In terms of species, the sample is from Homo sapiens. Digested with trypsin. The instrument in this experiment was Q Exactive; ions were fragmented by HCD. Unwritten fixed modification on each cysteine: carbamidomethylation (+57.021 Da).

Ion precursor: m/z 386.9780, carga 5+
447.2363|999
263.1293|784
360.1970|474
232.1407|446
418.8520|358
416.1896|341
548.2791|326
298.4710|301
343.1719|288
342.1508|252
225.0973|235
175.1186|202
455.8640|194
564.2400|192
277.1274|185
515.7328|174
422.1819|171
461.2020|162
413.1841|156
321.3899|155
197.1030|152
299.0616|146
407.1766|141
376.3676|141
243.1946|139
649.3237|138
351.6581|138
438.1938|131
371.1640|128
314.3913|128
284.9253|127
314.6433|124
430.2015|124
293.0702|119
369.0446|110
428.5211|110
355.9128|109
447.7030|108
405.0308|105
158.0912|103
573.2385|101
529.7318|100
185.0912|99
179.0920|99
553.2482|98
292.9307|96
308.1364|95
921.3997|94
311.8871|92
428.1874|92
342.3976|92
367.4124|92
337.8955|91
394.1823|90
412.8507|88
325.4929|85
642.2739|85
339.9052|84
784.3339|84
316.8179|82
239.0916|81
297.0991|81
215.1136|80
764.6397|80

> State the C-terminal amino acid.
It is arginine (R).

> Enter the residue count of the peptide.
18 residues long.

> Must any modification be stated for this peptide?
Negative.

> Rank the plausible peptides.
DRSGHSGSHHSHTTSQGR
Chance of being right: 99%

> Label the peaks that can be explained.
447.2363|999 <y4>
263.1293|784 <none>
360.1970|474 <y3>
232.1407|446 <y2>
418.8520|358 <none>
416.1896|341 <b4>
548.2791|326 <y5>
298.4710|301 <none>
343.1719|288 <y3-NH3>
342.1508|252 <none>
225.0973|235 <internal-HS>
175.1186|202 <y1>
455.8640|194 <none>
564.2400|192 <b11-H2O^2>
277.1274|185 <b5^2>
515.7328|174 <none>
422.1819|171 <none>
461.2020|162 <b9^2>
413.1841|156 <none>
321.3899|155 <none>
197.1030|152 <internal-HS-CO>
299.0616|146 <none>
407.1766|141 <none>
376.3676|141 <none>
243.1946|139 <none>
649.3237|138 <y6>
351.6581|138 <none>
438.1938|131 <none>
371.1640|128 <none>
314.3913|128 <none>
284.9253|127 <none>
314.6433|124 <none>
430.2015|124 <y4-NH3>
293.0702|119 <none>
369.0446|110 <none>
428.5211|110 <b12^3 13C>
355.9128|109 <none>
447.7030|108 <none>
405.0308|105 <none>
158.0912|103 <y1-NH3>
573.2385|101 <b11^2>
529.7318|100 <b10^2>
185.0912|99 <none>
179.0920|99 <none>
553.2482|98 <b5>
292.9307|96 <none>
308.1364|95 <none>
921.3997|94 <b9>
311.8871|92 <none>
428.1874|92 <b12^3>
342.3976|92 <none>
367.4124|92 <none>
337.8955|91 <none>
394.1823|90 <none>
412.8507|88 <none>
325.4929|85 <none>
642.2739|85 <none>
339.9052|84 <none>
784.3339|84 <b8>
316.8179|82 <none>
239.0916|81 <none>
297.0991|81 <none>
215.1136|80 <y2-NH3>
764.6397|80 <none>